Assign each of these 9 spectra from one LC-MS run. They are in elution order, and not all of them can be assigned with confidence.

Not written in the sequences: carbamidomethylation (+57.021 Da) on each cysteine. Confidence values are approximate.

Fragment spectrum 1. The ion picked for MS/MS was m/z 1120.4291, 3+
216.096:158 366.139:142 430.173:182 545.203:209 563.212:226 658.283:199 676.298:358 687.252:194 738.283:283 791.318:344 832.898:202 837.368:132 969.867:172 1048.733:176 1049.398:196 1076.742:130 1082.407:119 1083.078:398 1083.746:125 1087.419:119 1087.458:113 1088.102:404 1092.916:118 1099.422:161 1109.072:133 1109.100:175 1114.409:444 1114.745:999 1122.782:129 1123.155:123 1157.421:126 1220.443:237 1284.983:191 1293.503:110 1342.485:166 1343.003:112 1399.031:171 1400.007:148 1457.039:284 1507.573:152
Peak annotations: b3 (216.096); b5-18 (430.173); b6-18 (545.203); b6 (563.212); b7-18 (658.283); b7 (676.298); y12^2 (687.252); b8 (791.318); y17^2 (969.867); y28^3 (1082.407); precursor-18^3 (1114.409); precursor-17^3 (1114.745); y21^2 (1220.443); y22^2 (1284.983); y23-98^2 (1293.503); y23^2 (1342.485); y24^2 (1399.031)
Top hit: GGTMTDLDEQEDESM(+15.99)ETTGKDEDENS(+79.97)TGNK
Conf.: about even, 40%
Could also be: GGTMTDLDEQEDESM(+15.99)ETTGKDEDENST(+79.97)GNK (less likely, 15%)
These differ only in where the modification sits.

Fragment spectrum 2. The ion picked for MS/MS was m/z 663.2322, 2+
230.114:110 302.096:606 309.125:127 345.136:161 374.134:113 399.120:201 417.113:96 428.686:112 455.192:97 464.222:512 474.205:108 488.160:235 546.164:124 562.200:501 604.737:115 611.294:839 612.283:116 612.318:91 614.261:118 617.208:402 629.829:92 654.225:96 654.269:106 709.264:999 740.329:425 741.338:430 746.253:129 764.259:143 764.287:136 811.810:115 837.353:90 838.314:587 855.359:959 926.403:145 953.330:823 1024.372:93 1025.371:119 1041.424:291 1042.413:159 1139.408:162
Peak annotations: b3 (302.096); y4-98 (464.222); b5 (488.160); y4 (562.200); y5-98 (611.294); precursor-98^2 (614.261); b6 (617.208); precursor-18^2 (654.225); y5 (709.264); y6-98 (740.329); b7-18 (746.253); b7 (764.287); y6 (838.314); y7-98 (855.359); y8-98 (926.403); y7 (953.330); y8 (1024.372); y8+i (1025.371); y9-98 (1041.424); y9 (1139.408)
Top hit: ADDADEFGYS(+79.97)R
Conf.: almost certain, 99%
Could also be: -
Modifications: phosphorylation on S10
Elemental formula: C52H73N14O25P
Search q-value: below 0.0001
Source protein: Staphylococcal nuclease domain-containing protein 1 (SND1, Q7KZF4)

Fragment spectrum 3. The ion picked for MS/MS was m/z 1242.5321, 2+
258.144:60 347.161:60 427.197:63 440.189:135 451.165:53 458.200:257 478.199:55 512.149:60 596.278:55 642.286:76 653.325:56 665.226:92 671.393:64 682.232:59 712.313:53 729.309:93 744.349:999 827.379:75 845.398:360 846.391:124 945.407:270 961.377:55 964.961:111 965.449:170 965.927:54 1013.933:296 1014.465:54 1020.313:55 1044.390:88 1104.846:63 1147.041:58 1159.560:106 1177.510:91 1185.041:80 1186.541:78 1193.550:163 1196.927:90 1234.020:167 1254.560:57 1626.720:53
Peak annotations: y2-18 (258.144); b5-18 (440.189); b5 (458.200); b7 (642.286); b8 (729.309); y6 (744.349); y7-18 (827.379); y7 (845.398); b10-98 (945.407); y18-98^2 (964.961); y18^2 (1013.933); y10 (1159.560); precursor-98^2 (1193.550); precursor-17^2 (1234.020)
Top hit: QGGSQPSSFS(+79.97)PGQSQVTPQDQEK
Conf.: more likely than not, 80%
Could also be: QGGSQPSS(+79.97)FSPGQSQVTPQDQEK (less likely, 5%)
These differ only in where the modification sits.
Source protein: Cleavage stimulation factor subunit 2 tau variant (CSTF2T, Q9H0L4)

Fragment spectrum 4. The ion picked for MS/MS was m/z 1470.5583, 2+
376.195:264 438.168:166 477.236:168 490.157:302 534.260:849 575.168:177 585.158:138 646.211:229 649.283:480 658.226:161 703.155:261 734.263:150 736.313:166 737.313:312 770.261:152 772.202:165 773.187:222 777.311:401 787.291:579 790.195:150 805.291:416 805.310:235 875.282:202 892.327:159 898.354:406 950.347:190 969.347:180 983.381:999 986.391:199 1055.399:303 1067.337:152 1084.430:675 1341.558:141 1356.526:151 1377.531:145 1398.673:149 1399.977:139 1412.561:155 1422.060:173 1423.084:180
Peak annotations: y3 (376.195); y4 (477.236); b5-18 (490.157); y5 (534.260); y6 (649.283); y7 (736.313); b8-18 (805.310); y19-17^2 (969.347); y9 (983.381); b9 (986.391); b10-18 (1055.399); y10 (1084.430); y13 (1341.558)
Top hit: ASDSM(+15.99)DSLYSGQSSS(+79.97)SGITSCSDGTSNR
Conf.: about even, 45%
Could also be: ASDSM(+15.99)DSLYSGQSS(+79.97)SSGITSCSDGTSNR (less likely, 20%); ASDSM(+15.99)DSLYSGQS(+79.97)SSSGITSCSDGTSNR (less likely, 10%)
These differ only in where the modification sits.

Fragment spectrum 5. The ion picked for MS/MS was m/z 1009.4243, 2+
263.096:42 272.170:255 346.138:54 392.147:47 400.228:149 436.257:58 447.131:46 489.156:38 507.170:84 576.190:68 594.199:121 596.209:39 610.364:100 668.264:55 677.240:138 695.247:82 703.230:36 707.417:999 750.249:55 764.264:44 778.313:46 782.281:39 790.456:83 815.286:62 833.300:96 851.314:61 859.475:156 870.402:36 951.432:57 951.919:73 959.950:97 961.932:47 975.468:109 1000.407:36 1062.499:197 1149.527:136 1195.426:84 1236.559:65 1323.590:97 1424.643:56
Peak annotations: y2 (272.170); b3 (392.147); y3 (400.228); internal PPLQ (436.257); b4-18 (489.156); b4 (507.170); b5-18 (576.190); b5 (594.199); y5 (610.364); b6-18 (677.240); b6 (695.247); y6 (707.417); b7-18 (764.264); b7 (782.281); y7-98 (790.456); b8-18 (851.314); y8 (975.468); precursor-18^2 (1000.407); y9 (1062.499); y10 (1149.527); y11 (1236.559); y12 (1323.590); y13 (1424.643)
Top hit: EDFDSTSSSSST(+79.97)PPLQPR
Conf.: highly likely, 90%
Could also be: EDFDSTSSSSS(+79.97)TPPLQPR (less likely, 5%)
These differ only in where the modification sits.
Modifications: phosphorylation on T12
Elemental formula: C80H125N22O37P
Source protein: Cullin-4B (CUL4B, Q13620)

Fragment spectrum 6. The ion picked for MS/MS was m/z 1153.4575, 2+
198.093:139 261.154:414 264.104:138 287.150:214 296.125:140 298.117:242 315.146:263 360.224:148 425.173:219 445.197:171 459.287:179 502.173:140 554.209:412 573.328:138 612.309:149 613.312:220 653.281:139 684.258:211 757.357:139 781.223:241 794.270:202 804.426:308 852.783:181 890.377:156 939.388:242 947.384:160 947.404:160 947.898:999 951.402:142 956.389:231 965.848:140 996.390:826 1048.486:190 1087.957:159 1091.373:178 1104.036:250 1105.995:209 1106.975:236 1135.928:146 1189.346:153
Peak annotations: y2 (261.154); a2 (287.150); b2-17 (298.117); b2 (315.146); y3 (360.224); y4 (459.287); y5 (573.328); internal PDT(+79.97)EEE (781.223); y8 (804.426); y17-98^2 (947.404); y17^2 (996.390); y10 (1048.486)
Top hit: WQPDT(+79.97)EEEYEDSSGNVVNK
Conf.: about even, 60%
Could also be: WQPDTEEEY(+79.97)EDSSGNVVNK (less likely, 10%); WQPDTEEEYEDS(+79.97)SGNVVNK (less likely, 10%); WQPDTEEEYEDSS(+79.97)GNVVNK (less likely, 5%)
These differ only in where the modification sits.
Source protein: Splicing factor 3A subunit 3 (SF3A3, Q12874)

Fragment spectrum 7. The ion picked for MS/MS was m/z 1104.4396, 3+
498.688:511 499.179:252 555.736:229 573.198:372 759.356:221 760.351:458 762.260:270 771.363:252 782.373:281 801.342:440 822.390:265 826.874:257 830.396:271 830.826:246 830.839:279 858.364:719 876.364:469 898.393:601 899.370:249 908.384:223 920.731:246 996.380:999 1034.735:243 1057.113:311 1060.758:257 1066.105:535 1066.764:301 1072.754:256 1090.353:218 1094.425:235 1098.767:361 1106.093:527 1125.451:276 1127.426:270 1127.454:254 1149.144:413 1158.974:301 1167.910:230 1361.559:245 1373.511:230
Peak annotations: y8^2 (498.688); b5-18 (573.198); b7 (801.342); b8 (858.364); y8-98 (898.393); y8 (996.380); y30^3 (1060.758); precursor-17^3 (1098.767)
Top hit: MQEDSPLGGGSSGEDDPLGEEDLPSEEDS(+79.97)PR
Conf.: about even, 40%
Could also be: MQEDSPLGGGSSGEDDPLGEEDLPS(+79.97)EEDSPR (less likely, 15%)
These differ only in where the modification sits.

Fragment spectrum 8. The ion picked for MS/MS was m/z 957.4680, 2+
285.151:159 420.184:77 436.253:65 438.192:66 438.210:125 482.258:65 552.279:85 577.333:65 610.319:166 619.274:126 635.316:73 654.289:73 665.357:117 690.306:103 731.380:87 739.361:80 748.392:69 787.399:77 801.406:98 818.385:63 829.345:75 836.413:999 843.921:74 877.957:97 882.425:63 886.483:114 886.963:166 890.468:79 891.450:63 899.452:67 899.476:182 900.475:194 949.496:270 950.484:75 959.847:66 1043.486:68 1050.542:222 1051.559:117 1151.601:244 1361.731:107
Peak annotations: b3 (285.151); y4 (436.253); b6-98 (552.279); y6 (610.319); internal PESSAF (619.274); b7-98 (665.357); y7 (739.361); y8 (836.413); y9 (949.496); y10 (1050.542); y11 (1151.601); y13 (1361.731)
Top hit: IGNTS(+79.97)PLTTLPESSAFAK
Conf.: highly likely, 90%
Could also be: IGNT(+79.97)SPLTTLPESSAFAK (less likely, 10%)
These differ only in where the modification sits.
Modifications: phosphorylation on S5
Elemental formula: C81H133N20O31P
Source protein: Transcription factor Sp9 (SP9, P0CG40)

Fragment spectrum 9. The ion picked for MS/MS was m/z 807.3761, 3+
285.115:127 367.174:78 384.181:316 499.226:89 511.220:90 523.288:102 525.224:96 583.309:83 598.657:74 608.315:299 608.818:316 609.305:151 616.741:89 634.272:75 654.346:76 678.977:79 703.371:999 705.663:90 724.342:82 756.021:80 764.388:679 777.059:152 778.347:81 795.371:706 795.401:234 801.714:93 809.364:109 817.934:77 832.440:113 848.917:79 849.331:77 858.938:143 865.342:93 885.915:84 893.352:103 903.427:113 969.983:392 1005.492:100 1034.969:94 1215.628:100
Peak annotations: b3-98 (285.115); internal PGASPL (523.288); y12^2 (608.315); y12^2+i (608.818); y7 (703.371); y16^2 (764.388); b8-98 (795.371); y17-17^2 (848.917); b8 (893.352); y20^2 (969.983); y10 (1005.492); y12 (1215.628)
Top hit: S(+79.97)QSVPGAWPGASPLSSQPLSGSSR
Conf.: more likely than not, 65%
Could also be: SQS(+79.97)VPGAWPGASPLSSQPLSGSSR (less likely, 25%)
These differ only in where the modification sits.
Source protein: Tensin-1 (TNS1, Q9HBL0)

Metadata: The specimen is from Homo sapiens. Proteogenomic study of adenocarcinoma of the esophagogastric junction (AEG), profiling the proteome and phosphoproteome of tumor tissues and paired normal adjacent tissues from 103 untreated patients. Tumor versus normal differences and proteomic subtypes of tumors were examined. The proteins were cleaved with trypsin. The instrument used was autoflex.